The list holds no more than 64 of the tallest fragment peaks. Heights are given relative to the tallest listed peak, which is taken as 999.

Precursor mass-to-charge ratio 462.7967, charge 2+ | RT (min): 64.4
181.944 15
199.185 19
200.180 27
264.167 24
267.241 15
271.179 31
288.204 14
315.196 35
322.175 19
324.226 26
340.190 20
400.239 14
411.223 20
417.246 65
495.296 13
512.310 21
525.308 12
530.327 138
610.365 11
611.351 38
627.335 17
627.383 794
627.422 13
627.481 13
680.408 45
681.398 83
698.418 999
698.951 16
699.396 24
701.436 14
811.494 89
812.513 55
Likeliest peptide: LIAPLELR (possible) or ILAPLELR (possible)
Precursor neutral mass: 923.579 Da
Identified fragments, taking the likeliest candidate:
181.944 15 ?
199.185 19 ?
200.180 27 ?
264.167 24 ?
267.241 15 ?
271.179 31 y2-NH3
288.204 14 y2
315.196 35 ?
322.175 19 ?
324.226 26 ?
340.190 20 ?
400.239 14 ?
411.223 20 int. APLE
417.246 65 y3
495.296 13 ?
512.310 21 y4-H2O
525.308 12 ?
530.327 138 y4
610.365 11 y5-NH3
611.351 38 ?
627.335 17 ?
627.383 794 y5
627.422 13 ?
627.481 13 ?
680.408 45 y6-H2O
681.398 83 y6-NH3
698.418 999 y6
698.951 16 ?
699.396 24 ?
701.436 14 ?
811.494 89 y7
812.513 55 ?

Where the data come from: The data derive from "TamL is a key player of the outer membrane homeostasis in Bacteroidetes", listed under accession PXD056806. Source species: Flavobacterium johnsoniae. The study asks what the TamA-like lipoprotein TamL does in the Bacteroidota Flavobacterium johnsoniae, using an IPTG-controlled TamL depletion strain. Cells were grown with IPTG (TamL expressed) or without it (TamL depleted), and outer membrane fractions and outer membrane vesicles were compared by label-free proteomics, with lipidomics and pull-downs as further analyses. Outer membrane or OMV proteins digested by FASP with trypsin; nanoLC (C18 Aurora 25 cm, 60 min gradient) on timsTOF Pro with DDA-PASEF. Recorded for this sample: medium: CYE medium. The digesting enzyme was trypsin. Instrument used: timsTOF Pro.